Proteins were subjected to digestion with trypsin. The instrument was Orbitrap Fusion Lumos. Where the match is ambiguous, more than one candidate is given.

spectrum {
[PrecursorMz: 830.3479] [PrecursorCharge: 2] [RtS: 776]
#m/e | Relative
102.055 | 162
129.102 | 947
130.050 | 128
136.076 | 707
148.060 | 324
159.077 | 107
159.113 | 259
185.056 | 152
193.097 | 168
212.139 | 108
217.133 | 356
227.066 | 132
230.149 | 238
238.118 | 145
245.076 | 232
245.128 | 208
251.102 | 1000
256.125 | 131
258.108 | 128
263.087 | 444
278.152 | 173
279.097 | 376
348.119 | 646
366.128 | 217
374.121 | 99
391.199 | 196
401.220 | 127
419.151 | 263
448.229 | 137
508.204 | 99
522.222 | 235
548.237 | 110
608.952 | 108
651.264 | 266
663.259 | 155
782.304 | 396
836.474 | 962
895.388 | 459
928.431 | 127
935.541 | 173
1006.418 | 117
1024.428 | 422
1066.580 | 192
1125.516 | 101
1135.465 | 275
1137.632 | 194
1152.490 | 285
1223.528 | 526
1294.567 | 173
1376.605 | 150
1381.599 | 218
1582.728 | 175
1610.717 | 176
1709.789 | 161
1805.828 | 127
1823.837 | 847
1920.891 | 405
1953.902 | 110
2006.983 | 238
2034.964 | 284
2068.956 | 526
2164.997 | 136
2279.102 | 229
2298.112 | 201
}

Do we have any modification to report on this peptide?
Nope.

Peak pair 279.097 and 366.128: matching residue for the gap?
The match is serine (S): gap 87.031, residue mass 87.032.

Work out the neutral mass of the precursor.
Result 1658.681 Da; calc: (m/z − 1.00728) × 2.

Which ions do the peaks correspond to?
102.06 is Imm-E | 129.10 is y1-H2O | 136.08 is Imm-Y | 251.10 is a2 | 278.15 is y2 | 279.10 is b2 | 348.12 is b3-H2O | 366.13 is b3 | 374.12 is int EDE | 419.15 is b4-H2O | 508.20 is b5 | 522.22 is y4 | 651.26 is y5 | 782.30 is y6 | 895.39 is y7 | 1006.42 is y8-H2O | 1024.43 is y8 | 1135.47 is y9-NH3 | 1152.49 is y9 | 1223.53 is y10 | 1294.57 is y11 | 1381.60 is y12

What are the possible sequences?
DYSAAQELMEDEMK
Chance of being right: 0.99

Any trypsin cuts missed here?
Missed cleavages: none.

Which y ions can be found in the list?
y2, y4, y5, y6, y7, y8, y9, y10, y11 and y12.

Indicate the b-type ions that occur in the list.
b2, b3 and b5.